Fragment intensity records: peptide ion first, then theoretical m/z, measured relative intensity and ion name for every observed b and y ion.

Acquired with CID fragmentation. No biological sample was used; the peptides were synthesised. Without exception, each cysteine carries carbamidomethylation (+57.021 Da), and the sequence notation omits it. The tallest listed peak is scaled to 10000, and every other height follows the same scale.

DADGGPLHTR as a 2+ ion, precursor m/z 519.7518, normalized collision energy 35
- [175.119,700] "y1"
- [187.071,400] "b2"
- [276.167,1100] "y2"
- [302.098,300] "b3"
- [312.185,400] "y5(2+)"
- [340.696,400] "y6(2+)"
- [359.120,100] "b4"
- [369.206,3701] "y7(2+)"
- [413.226,1801] "y3"
- [416.141,300] "b5"
- [426.720,4399] "y8(2+)"
- [462.238,10000] "y9(2+)"
- [513.194,100] "b6"
- [526.310,200] "y4"
- [623.362,1500] "y5"
- [626.278,400] "b7"
- [680.384,700] "y6"
- [737.405,900] "y7"
- [763.337,600] "b8"
- [852.432,800] "y8"
- [864.385,400] "b9"

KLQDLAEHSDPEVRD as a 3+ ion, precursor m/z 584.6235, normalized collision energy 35
- [195.111,100] "y3(2+)"
- [242.186,300] "b2"
- [243.140,100] "b4(2+)"
- [290.146,100] "y2"
- [299.682,100] "b5(2+)"
- [308.158,300] "y5(2+)"
- [370.245,300] "b3"
- [389.214,1801] "y3"
- [399.721,400] "b7(2+)"
- [409.188,200] "y7(2+)"
- [468.251,2000] "b8(2+)"
- [477.717,900] "y8(2+)"
- [485.272,1400] "b4"
- [511.767,1300] "b9(2+)"
- [518.257,6802] "y4"
- [542.239,2500] "y9(2+)"
- [569.280,6201] "b10(2+)"
- [598.356,400] "b5"
- [615.310,6602] "y5"
- [617.807,400] "b11(2+)"
- [634.299,1500] "y11(2+)"
- [669.393,600] "b6"
- [682.328,1700] "b12(2+)"
- [691.813,900] "y12(2+)"
- [730.337,1000] "y6"
- [731.862,600] "b13(2+)"
- [755.842,1300] "y13(2+)"
- [798.436,1100] "b7"
- [809.913,10000] "b14(2+)"
- [812.384,2800] "y14(2+)"
- [817.369,1500] "y7"
- [954.428,400] "y8"
- [1022.527,200] "b9"
- [1137.553,200] "b10"

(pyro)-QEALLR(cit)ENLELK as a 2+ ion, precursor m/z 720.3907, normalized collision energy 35
- [260.197,1400] "y2"
- [312.119,1200] "b3"
- [348.190,200] "b6(2+)"
- [389.239,600] "y3"
- [412.711,600] "b7(2+)"
- [425.203,4600] "b4"
- [502.324,1500] "y4"
- [508.293,1100] "y8(2+)"
- [526.275,400] "b9(2+)"
- [538.287,7998] "b5"
- [564.835,1500] "y9(2+)"
- [600.353,1700] "y10(2+)"
- [616.366,2800] "y5"
- [647.338,800] "b11(2+)"
- [664.875,100] "y11(2+)"
- [695.372,1200] "b6"
- [745.409,10000] "y6"
- [824.415,300] "b7"
- [902.494,5498] "y7"
- [938.458,2000] "b8"
- [1015.578,5601] "y8"
- [1051.542,3101] "b9"
- [1180.584,3899] "b10"
- [1293.668,1700] "b11"

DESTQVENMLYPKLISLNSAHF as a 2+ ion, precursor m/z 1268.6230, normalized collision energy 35
- [461.214,100] "y4"
- [561.215,100] "b5"
- [575.257,500] "y5"
- [660.284,300] "b6"
- [688.341,200] "y6"
- [775.373,1801] "y7"
- [789.326,100] "b7"
- [874.464,200] "y15(2+)"
- [888.457,700] "y8"
- [903.369,200] "b8"
- [924.956,1100] "b16(2+)"
- [938.985,300] "y16(2+)"
- [981.498,100] "b17(2+)"
- [988.519,500] "y17(2+)"
- [1001.541,1100] "y9"
- [1034.410,1200] "b9"
- [1052.548,200] "y18(2+)"
- [1103.072,500] "y19(2+)"
- [1129.636,800] "y10"
- [1146.588,1000] "y20(2+)"
- [1147.494,900] "b10"
- [1186.083,1899] "b21(2+)"
- [1211.110,1899] "y21(2+)"
- [1226.689,10000] "y11"
- [1310.557,1100] "b11"
- [1389.753,3899] "y12"
- [1502.837,1500] "y13"
- [1633.877,500] "y14"
- [1648.789,500] "b14"
- [1747.920,1000] "y15"
- [1761.873,1000] "b15"
- [1876.963,900] "y16"
- [1961.989,100] "b17"
- [1976.031,200] "y17"

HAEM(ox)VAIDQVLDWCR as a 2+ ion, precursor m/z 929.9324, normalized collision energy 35
- [335.150,1379] "y2"
- [338.146,690] "b3"
- [384.689,690] "b7(2+)"
- [442.203,690] "b8(2+)"
- [485.181,2413] "b4"
- [506.232,1035] "b9(2+)"
- [521.229,10000] "y3"
- [546.251,2069] "y8(2+)"
- [555.766,2069] "b10(2+)"
- [584.250,4482] "b5"
- [602.793,1035] "y9(2+)"
- [612.308,1379] "b11(2+)"
- [636.256,4482] "y4"
- [638.311,1379] "y10(2+)"
- [655.287,4138] "b6"
- [669.822,3794] "b12(2+)"
- [687.845,1035] "y11(2+)"
- [749.340,4827] "y5"
- [762.861,1035] "b13(2+)"
- [768.371,5171] "b7"
- [825.884,690] "y13(2+)"
- [848.408,2413] "y6"
- [883.398,6206] "b8"
- [976.467,3447] "y7"
- [1011.456,2413] "b9"
- [1091.494,10000] "y8"
- [1110.525,5171] "b10"
- [1204.578,5171] "y9"
- [1223.609,3103] "b11"
- [1275.615,7930] "y10"
- [1338.636,3447] "b12"
- [1374.683,3103] "y11"
- [1521.719,1724] "y12"
- [1524.715,3103] "b13"
- [1650.761,3103] "y13"
- [1684.746,1379] "b14"

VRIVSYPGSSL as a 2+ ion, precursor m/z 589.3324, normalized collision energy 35
- [219.134,500] "y2"
- [256.177,200] "b2"
- [369.261,100] "b3"
- [408.242,100] "b7(2+)"
- [436.753,100] "b8(2+)"
- [460.240,9399] "y5"
- [468.329,1899] "b4"
- [480.269,400] "b9(2+)"
- [523.785,1300] "b10(2+)"
- [539.798,300] "y10(2+)"
- [555.361,1100] "b5"
- [623.304,1000] "y6"
- [710.336,1000] "y7"
- [718.425,10000] "b6"
- [809.404,100] "y8"
- [872.499,600] "b8"
- [922.488,300] "y9"
- [959.531,1899] "b9"
- [1046.563,400] "b10"

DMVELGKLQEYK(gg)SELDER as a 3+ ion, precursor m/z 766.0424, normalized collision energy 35
- [247.075,900] "b2"
- [304.162,1600] "y2"
- [331.161,200] "y5(2+)"
- [346.143,1000] "b3"
- [374.677,500] "y6(2+)"
- [387.197,900] "b7(2+)"
- [419.188,700] "y3"
- [443.739,400] "b8(2+)"
- [475.186,1300] "b4"
- [495.746,700] "y7(2+)"
- [507.768,200] "b9(2+)"
- [532.273,1100] "y4"
- [572.289,700] "b10(2+)"
- [577.278,1100] "y8(2+)"
- [588.270,800] "b5"
- [641.799,1200] "y9(2+)"
- [645.291,1801] "b6"
- [661.315,2500] "y5"
- [705.828,500] "y10(2+)"
- [748.347,10000] "y6"
- [773.386,400] "b7"
- [818.406,600] "b13(2+)"
- [826.418,800] "y12(2+)"
- [854.929,9800] "y13(2+)"
- [882.927,400] "b14(2+)"
- [886.470,800] "b8"
- [911.471,3201] "y14(2+)"
- [939.469,1000] "b15(2+)"
- [975.992,3601] "y15(2+)"
- [990.485,1200] "y7"
- [996.983,1600] "b16(2+)"
- [1014.529,1200] "b9"
- [1025.526,4199] "y16(2+)"
- [1061.504,1100] "b17(2+)"
- [1143.571,1000] "b10"
- [1153.548,500] "y8"
- [1282.591,100] "y9"
- [1306.635,500] "b11"